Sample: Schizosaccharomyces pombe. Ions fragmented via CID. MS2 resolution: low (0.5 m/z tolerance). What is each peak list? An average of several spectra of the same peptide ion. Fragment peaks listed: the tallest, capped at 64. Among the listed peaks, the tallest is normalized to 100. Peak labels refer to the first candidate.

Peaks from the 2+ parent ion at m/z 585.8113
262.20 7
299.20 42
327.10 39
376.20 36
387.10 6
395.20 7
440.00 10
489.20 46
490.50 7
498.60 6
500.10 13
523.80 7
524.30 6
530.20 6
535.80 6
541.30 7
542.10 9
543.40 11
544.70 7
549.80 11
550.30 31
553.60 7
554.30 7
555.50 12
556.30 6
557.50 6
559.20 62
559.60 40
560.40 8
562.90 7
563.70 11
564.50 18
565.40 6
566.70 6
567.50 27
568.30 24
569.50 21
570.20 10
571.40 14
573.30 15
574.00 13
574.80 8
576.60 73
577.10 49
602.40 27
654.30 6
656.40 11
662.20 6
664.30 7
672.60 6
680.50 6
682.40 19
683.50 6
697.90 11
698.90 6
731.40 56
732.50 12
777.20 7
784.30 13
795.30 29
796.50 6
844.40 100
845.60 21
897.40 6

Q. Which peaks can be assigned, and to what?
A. 262.20 [y(2) +SR], 376.20 [y(3) +N], 489.20 [y(4) +L], 602.40 [y(5) +L], 731.40 [y(6) +E], 844.40 [y(7) +I], 327.10 [b(2) +YY], 440.00 [b(3) +I], 682.40 [b(5) +EL], 795.30 [b(6) +L], 664.30 [b(5)-H2O], 299.20 [a(2)], 541.30 [a(4)], 654.30 [a(5)], 576.60 [parent-H2O++], 683.50 [b(5) iso1], 732.50 [y(6) iso1], 845.60 [y(7) iso1]

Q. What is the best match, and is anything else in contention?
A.
1) YYIELLNSR (confident)

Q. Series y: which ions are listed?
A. y2, y3, y4, y5, y6 and y7.

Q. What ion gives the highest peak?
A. The ion y(7) gives the peak at m/z 844.40; it corresponds to the last 7 residues (IELLNSR), charge 1+.

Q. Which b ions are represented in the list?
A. b2, b3, b5 and b6.

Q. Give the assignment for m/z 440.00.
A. Ion: b(3). m/z: 440.00. Corresponds to the first 3 residues (YYI), charge 1+.